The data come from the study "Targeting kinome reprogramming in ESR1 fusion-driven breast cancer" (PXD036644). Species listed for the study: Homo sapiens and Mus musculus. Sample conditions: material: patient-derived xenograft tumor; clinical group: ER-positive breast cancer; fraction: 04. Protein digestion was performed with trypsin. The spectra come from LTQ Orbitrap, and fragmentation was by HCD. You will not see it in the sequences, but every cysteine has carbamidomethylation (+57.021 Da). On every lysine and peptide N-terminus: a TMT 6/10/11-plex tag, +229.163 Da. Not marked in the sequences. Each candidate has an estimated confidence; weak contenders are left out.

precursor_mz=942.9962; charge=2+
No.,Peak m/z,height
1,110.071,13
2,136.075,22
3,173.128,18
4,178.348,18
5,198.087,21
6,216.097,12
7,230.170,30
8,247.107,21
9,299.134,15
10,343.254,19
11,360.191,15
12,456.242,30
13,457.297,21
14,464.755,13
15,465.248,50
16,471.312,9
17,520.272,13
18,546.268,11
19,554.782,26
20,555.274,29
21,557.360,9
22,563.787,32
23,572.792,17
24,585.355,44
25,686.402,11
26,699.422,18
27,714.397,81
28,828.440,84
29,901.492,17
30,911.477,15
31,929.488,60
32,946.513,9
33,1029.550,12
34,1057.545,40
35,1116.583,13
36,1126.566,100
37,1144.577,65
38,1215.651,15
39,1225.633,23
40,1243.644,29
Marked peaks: Imm-Y = 136.075, int(NT-H2O) = 198.087, int(NT) = 216.097, whole tag = 230.170, b_1 = 343.254, b_2 = 457.297, a_3 = 557.360, b_3 = 585.355, a_4 = 686.402, b_4 = 714.397, b_5 = 828.440, a_6 = 901.492, b_6-H2O = 911.477, b_6 = 929.488, a_7 = 1029.550, b_7 = 1057.545, a_8 = 1116.583, b_8-H2O = 1126.566, b_8 = 1144.577, a_9 = 1215.651, b_9-H2O = 1225.633, b_9 = 1243.644
Peptide: LNQENTQSVIYTVF (prob. 99%)
Modified residues: only the fixed ones | Molecular formula: C82[13C]4H134N19[15N]O27 | Theoretical neutral mass: 1883.9832 Da | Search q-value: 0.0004 | Measured neutral mass: 1883.978 Da | Order not fixed by the main ion series: I10-F14